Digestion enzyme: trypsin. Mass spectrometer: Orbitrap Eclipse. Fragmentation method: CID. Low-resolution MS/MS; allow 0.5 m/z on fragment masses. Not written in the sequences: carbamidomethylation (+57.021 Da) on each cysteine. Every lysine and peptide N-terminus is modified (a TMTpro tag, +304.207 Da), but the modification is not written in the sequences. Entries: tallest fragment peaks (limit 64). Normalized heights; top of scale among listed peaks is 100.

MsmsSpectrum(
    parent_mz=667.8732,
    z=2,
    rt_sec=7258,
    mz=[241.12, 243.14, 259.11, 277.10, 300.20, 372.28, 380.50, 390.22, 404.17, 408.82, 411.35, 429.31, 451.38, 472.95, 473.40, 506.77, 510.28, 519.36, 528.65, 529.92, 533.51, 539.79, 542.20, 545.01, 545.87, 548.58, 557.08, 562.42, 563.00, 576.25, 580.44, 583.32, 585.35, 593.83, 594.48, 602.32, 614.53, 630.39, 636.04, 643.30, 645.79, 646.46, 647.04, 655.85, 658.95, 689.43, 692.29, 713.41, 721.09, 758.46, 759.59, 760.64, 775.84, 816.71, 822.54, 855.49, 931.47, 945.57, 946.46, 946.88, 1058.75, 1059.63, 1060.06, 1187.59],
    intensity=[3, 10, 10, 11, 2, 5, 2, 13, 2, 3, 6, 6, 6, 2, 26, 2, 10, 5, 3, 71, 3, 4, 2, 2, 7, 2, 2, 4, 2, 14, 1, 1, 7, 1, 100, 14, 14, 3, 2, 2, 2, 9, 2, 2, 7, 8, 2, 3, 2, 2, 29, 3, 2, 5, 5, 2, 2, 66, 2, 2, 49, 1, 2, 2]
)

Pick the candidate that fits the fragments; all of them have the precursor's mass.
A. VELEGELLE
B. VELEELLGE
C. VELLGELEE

Candidate C: VELLGELEE. Looking at matched b and y ions, we get 7 for A, 7 for B and 14 for C.

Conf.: 0.99
Ions assigned: 259.11 [y2-H2O+], 277.10 [y2+], 372.28 [y3-H2O+], 390.22 [y3+], 519.36 [y4+], 533.51 [b2+], 576.25 [y5+], 646.46 [b3+], 658.95 [prec-H2O++], 689.43 [y6+], 759.59 [b4+], 760.64 [b4+ isotope], 816.71 [b5+], 931.47 [y8+], 945.57 [b6+], 946.46 [b6+ isotope], 1058.75 [b7+], 1059.63 [b7+ isotope], 1187.59 [b8+]